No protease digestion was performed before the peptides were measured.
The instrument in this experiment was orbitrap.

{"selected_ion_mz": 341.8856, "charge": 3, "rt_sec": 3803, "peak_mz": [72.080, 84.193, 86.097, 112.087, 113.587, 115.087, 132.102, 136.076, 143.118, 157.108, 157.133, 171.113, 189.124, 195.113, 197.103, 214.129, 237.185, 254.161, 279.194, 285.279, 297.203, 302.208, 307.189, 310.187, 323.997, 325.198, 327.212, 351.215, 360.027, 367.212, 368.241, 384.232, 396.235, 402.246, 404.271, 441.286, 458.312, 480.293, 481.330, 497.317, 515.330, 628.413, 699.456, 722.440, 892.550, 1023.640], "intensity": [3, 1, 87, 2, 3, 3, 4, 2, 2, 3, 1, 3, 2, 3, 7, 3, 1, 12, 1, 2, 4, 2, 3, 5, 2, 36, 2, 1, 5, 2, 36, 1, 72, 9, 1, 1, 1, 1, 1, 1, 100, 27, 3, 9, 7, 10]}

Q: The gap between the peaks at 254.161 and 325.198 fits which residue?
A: A difference of 71.037 is observed; it matches alanine (A), residue mass 71.037.

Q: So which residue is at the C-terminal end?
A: Leucine or isoleucine, written L/I.

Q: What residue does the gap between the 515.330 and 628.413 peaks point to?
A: Observed 113.083, residue mass 113.084, matched to leucine or isoleucine (L/I).

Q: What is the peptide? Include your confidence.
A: RPAALGRLGL
Est. probability: 99%

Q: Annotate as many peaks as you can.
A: 86.097 imm L/I | 112.087 imm R-NH3 | 132.102 y1 | 171.113 y2-H2O | 189.124 y2 | 214.129 internal-GR | 254.161 b2 | 297.203 a3 | 302.208 y3 | 307.189 b3-H2O | 325.198 b3 | 327.212 internal-LGR | 368.241 a4 | 384.232 internal-GRLG | 396.235 b4 | 441.286 y4-NH3 | 458.312 y4 | 515.330 y5 | 628.413 y6 | 699.456 y7 | 722.440 b7 | 892.550 b9 | 1023.640 parent